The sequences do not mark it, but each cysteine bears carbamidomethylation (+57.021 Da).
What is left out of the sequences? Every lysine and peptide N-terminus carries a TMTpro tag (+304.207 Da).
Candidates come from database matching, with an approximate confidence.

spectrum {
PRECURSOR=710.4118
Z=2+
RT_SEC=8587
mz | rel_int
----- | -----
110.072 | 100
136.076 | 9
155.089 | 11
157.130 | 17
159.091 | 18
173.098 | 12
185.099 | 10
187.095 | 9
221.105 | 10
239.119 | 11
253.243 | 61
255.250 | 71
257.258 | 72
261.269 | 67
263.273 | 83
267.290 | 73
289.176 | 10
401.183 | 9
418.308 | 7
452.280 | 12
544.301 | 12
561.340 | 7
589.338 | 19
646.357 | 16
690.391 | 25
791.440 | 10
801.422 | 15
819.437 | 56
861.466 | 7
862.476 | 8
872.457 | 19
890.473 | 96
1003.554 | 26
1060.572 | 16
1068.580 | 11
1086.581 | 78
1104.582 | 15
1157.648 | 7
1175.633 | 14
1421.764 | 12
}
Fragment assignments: 110.072 (imm. H) | 452.280 (b1) | 561.340 (a2) | 589.338 (b2) | 690.391 (b3) | 791.440 (a4) | 801.422 (b4-H2O) | 819.437 (b4) | 862.476 (a5) | 872.457 (b5-H2O) | 890.473 (b5) | 1003.554 (b6) | 1086.581 (b7-H2O) | 1104.582 (b7) | 1157.648 (b8-H2O) | 1175.633 (b8)
Rank 1: FHTEALTALL
Conf.: 0.99
Modified residues: only the fixed ones | Elemental formula: C60[13C]7H107N13[15N]2O18 | Monoisotopic mass: 1418.8094 Da | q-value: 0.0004 | Neutral mass: 1418.809 Da | Specificity: one end was not made by the enzyme | Residues whose order the peaks leave open: none

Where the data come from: Sample species: Cricetulus griseus. Protease: trypsin. Data were collected on timsTOF Pro.